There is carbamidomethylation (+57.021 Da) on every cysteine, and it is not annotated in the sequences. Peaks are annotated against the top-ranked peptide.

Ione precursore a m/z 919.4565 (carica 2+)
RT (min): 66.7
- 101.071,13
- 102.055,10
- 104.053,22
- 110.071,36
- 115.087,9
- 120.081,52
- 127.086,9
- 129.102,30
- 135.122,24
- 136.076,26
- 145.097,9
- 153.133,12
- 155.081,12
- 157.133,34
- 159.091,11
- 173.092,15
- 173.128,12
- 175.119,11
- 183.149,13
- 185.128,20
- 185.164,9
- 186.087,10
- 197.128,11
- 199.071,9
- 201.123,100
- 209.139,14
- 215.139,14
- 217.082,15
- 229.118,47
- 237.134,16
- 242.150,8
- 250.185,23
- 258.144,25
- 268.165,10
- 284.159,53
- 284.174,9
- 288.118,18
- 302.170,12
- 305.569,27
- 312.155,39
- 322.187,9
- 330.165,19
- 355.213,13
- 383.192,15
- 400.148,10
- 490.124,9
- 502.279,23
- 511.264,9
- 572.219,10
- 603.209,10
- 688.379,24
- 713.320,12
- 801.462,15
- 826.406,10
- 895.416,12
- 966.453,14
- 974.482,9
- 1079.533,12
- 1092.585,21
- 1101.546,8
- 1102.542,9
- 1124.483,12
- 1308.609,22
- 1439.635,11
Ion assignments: 101.071 -> Q immonium | 102.055 -> E immonium | 104.053 -> M immonium | 120.081 -> F immonium | 135.122 -> y1-H2O | 136.076 -> Y immonium | 153.133 -> y1 | 201.123 -> a2 | 229.118 -> b2 | 284.174 -> y2 | 288.118 -> internal-TAD | 302.170 -> a3 | 312.155 -> b3-H2O | 330.165 -> b3 | 355.213 -> y3 | 383.192 -> b4-H2O | 502.279 -> y4 | 688.379 -> y6 | 801.462 -> y7 | 1092.585 -> y9
Peptide: DLTADTEYQISVFAMK[+6.0201]
Certainty: very strong, 99%
Species: Mus musculus
Order taken from the database: D1-L2, A4-E7, Y8-Q9, S11-V12

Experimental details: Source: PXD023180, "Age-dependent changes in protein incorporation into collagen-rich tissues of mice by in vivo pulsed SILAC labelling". The sample was obtained from Mus musculus. Sample conditions: treatment: pulsed SILAC heavy lysine diet. The peptides come from proteins digested with trypsin. Fragmented using HCD.